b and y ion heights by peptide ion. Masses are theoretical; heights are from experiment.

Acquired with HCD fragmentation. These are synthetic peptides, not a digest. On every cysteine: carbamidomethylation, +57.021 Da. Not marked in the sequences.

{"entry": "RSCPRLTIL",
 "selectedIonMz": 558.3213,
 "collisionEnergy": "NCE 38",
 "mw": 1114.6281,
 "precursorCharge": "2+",
 "mz": [132.102, 244.140, 245.186, 329.166, 385.708, 404.171, 436.232, 480.271, 492.774, 501.224, 615.419, 657.325, 712.472, 872.502, 959.534],
 "I": [352, 132, 244, 720, 59, 733, 434, 65, 344, 90, 41, 58, 480, 451, 999],
 "assignment": ["y1", "b2", "y2", "b5++", "b6++", "b3", "b7++", "y8++", "b8++", "b4", "y5", "b5", "y6", "y7", "y8"]}

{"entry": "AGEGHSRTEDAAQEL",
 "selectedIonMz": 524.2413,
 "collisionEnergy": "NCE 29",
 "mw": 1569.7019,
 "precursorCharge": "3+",
 "mz": [129.066, 132.102, 258.108, 261.145, 315.130, 452.189, 463.210, 520.723, 539.221, 556.242, 591.760, 655.790, 695.322, 720.311, 796.370, 925.412, 1040.439, 1111.476, 1182.513, 1310.572],
 "I": [29, 413, 80, 52, 8, 32, 37, 218, 15, 737, 999, 949, 16, 502, 10, 27, 45, 43, 197, 18],
 "assignment": ["b2", "y1", "b3", "y2", "b4", "b5", "b9++", "b10++", "b6", "b11++", "b12++", "b13++", "b7", "b14++", "b8", "b9", "b10", "b11", "b12", "b13"]}

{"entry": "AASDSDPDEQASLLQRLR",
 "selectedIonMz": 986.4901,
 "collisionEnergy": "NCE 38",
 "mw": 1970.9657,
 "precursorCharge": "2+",
 "mz": [143.081, 175.119, 230.114, 288.203, 542.833, 607.354, 685.447, 713.394, 814.424],
 "I": [27, 190, 23, 40, 120, 376, 23, 999, 35],
 "assignment": ["b2", "y1", "b3", "y2", "y9++", "y10++", "y5", "y12++", "y14++"]}

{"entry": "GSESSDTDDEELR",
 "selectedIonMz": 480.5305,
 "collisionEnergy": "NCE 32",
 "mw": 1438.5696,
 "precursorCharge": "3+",
 "mz": [145.061, 175.119, 274.103, 288.203, 361.135, 417.246, 546.288, 661.315, 776.342, 877.390],
 "I": [547, 600, 44, 999, 30, 951, 732, 870, 215, 35],
 "assignment": ["b2", "y1", "b3", "y2", "b4", "y3", "y4", "y5", "y6", "y7"]}

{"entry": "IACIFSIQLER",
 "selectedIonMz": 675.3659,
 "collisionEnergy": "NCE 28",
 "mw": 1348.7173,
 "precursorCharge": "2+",
 "mz": [175.119, 185.128, 304.162, 345.159, 373.214, 417.246, 446.748, 458.243, 503.290, 545.304, 583.305, 605.312, 618.824, 658.388, 692.344, 745.420, 805.428, 892.489, 933.486, 1005.573, 1046.570, 1165.603, 1175.613, 1236.641],
 "I": [67, 144, 67, 725, 2, 88, 9, 86, 7, 196, 200, 34, 19, 147, 13, 463, 5, 999, 7, 301, 2, 161, 2, 68],
 "assignment": ["y1", "b2", "y2", "b3", "y6++", "y3", "y7++", "b4", "y8++", "y4", "y9++", "b5", "y10++", "y5", "b6", "y6", "b7", "y7", "b8", "y8", "b9", "y9", "b10", "y10"]}

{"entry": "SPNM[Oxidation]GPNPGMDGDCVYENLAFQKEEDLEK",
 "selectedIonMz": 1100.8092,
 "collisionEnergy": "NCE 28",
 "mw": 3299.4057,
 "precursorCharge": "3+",
 "mz": [147.113, 185.092, 276.155, 299.135, 389.239, 446.170, 503.192, 504.266, 583.290, 618.809, 633.309, 675.351, 714.288, 732.372, 762.352, 796.894, 868.362, 878.425, 890.447, 927.960, 999.402, 1007.975, 1018.505, 1065.488, 1093.999, 1114.429, 1151.513, 1165.573, 1217.033, 1236.611, 1245.544, 1294.070, 1349.695, 1351.091, 1399.618, 1428.129, 1463.738, 1501.646, 1545.577, 1592.780, 1708.640, 1755.844],
 "I": [295, 165, 195, 209, 344, 411, 258, 174, 113, 177, 217, 62, 999, 124, 323, 120, 97, 203, 416, 43, 154, 110, 291, 63, 185, 127, 137, 531, 62, 601, 143, 871, 150, 36, 142, 185, 194, 42, 127, 130, 37, 153],
 "assignment": ["y1", "b2", "y2", "b3", "y3", "b4", "b5", "y4", "y9++", "y10++", "y5", "y11++", "b7", "y12++", "y6", "y13++", "b9", "y14++", "y7", "y15++", "b10", "y16++", "y8", "y17++", "y18++", "b11", "y19++", "y9", "y20++", "y10", "y21++", "y22++", "y11", "y23++", "y24++", "y25++", "y12", "y26++", "b15", "y13", "b16", "y14"]}

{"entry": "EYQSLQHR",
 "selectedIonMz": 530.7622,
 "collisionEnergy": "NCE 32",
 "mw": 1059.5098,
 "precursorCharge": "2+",
 "mz": [175.119, 277.164, 293.113, 312.178, 320.680, 384.709, 421.172, 440.236, 466.241, 508.204, 553.320, 640.353, 768.411, 886.405, 931.474],
 "I": [256, 11, 63, 307, 48, 131, 50, 375, 145, 17, 282, 999, 566, 12, 18],
 "assignment": ["y1", "y4++", "b2", "y2", "y5++", "y6++", "b3", "y3", "y7++", "b4", "y4", "y5", "y6", "b7", "y7"]}